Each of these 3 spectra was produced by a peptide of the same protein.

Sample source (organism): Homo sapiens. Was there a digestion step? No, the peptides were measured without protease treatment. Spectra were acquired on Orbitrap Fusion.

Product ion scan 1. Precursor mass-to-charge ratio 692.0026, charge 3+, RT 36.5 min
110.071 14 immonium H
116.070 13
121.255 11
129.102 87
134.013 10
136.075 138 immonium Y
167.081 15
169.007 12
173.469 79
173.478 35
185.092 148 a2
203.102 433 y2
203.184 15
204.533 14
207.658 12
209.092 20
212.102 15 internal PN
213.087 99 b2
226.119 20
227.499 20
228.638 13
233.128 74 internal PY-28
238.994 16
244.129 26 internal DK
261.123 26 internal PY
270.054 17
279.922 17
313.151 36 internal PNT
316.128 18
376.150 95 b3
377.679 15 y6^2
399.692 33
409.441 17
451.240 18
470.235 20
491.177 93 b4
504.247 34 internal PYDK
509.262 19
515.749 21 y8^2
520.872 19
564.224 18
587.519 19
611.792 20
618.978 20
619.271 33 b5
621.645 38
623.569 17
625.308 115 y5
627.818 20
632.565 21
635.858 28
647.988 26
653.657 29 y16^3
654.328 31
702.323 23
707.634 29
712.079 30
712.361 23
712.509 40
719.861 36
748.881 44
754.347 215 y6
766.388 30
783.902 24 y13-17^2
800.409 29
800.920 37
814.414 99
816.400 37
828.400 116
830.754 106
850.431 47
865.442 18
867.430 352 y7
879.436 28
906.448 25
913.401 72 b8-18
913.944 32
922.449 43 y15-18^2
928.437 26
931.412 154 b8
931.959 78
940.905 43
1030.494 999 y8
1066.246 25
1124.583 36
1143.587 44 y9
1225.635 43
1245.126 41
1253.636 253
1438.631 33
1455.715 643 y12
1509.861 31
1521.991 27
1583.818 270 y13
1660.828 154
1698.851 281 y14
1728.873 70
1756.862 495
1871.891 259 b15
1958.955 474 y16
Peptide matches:
- DPYDKPNTIYIERHEPS (0.99)

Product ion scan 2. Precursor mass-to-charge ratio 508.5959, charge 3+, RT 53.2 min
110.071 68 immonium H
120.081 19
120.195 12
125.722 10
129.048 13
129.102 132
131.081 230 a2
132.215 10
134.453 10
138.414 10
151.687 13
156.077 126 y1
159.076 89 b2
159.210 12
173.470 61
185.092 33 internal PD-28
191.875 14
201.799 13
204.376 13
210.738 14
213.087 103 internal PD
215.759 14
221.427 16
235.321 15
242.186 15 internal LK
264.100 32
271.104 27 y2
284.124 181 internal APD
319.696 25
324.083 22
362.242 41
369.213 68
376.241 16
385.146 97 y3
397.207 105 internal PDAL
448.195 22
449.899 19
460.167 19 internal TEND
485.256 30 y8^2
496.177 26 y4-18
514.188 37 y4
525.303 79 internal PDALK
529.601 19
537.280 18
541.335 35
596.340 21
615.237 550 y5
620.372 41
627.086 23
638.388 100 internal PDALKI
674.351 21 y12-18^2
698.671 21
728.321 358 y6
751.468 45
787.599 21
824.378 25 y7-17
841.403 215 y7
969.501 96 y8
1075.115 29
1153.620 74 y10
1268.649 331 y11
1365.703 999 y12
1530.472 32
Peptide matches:
- SAPDALKIITENDH (0.99)

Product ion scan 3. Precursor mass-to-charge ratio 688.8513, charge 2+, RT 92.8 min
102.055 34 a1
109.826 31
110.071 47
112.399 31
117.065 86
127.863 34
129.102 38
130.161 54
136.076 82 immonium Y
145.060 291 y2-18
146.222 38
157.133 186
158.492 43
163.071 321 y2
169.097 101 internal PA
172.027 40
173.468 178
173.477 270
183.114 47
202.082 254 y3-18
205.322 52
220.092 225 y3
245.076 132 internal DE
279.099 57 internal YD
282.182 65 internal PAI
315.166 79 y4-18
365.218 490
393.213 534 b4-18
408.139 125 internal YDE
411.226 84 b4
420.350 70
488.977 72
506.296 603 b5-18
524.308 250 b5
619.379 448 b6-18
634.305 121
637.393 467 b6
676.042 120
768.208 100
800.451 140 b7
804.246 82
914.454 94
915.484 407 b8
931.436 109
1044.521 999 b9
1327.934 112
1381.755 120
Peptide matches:
- EPAILLYDELGSG (0.99)

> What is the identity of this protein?
Sortilin-related receptor (SORL1, Q92673).